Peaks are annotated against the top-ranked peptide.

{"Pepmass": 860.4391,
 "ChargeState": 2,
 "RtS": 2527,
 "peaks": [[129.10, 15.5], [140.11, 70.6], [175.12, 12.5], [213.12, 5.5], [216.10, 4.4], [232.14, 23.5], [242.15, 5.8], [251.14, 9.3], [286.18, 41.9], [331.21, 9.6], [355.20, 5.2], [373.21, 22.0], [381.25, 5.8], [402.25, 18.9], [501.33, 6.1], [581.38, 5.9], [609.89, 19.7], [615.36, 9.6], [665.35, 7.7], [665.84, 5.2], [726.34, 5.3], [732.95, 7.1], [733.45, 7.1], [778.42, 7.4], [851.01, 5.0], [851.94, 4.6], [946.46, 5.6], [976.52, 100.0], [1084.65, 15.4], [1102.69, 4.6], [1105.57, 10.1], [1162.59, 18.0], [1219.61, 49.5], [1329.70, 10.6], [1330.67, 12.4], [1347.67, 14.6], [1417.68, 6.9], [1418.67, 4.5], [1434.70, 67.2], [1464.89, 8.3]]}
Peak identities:
mz,ion
175.12,y1
232.14,y2
331.21,y3
402.25,y4
615.36,y6
778.42,y7
976.52,y9
1105.57,y10
1162.59,y11
1219.61,y12
1347.67,y13
1434.70,y14
286.18,b2
373.21,b3
1417.68,y14-NH3
355.20,b3-H2O
726.34,b7-H2O
216.10,int(SQ)
Peptide: TK[+56.0262]SQGGEPTYNVAVGR
Certainty: 90%
PTMs: propionylation on K2; Chemical formula: C73H118N22O26; Monoisotopic mass: 1718.8588 Da; Precursor error: +2.8 ppm; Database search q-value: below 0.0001; From protein: Profilin-2 (PFN2, P35080); Location: 90-105; Protein's organism: Homo sapiens; Precursor neutral mass: 1718.864 Da

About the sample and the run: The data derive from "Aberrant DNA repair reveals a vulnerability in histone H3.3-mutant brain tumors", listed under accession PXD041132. This sample is of Homo sapiens origin. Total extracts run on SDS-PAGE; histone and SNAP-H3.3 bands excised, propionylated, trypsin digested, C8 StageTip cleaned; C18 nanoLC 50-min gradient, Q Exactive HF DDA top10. Sample details: strain: U2OS; material: cells (histone gel bands from total extract). The protein sample was treated with trypsin for digestion. Instrument: Q Exactive HF (fragmentation by HCD).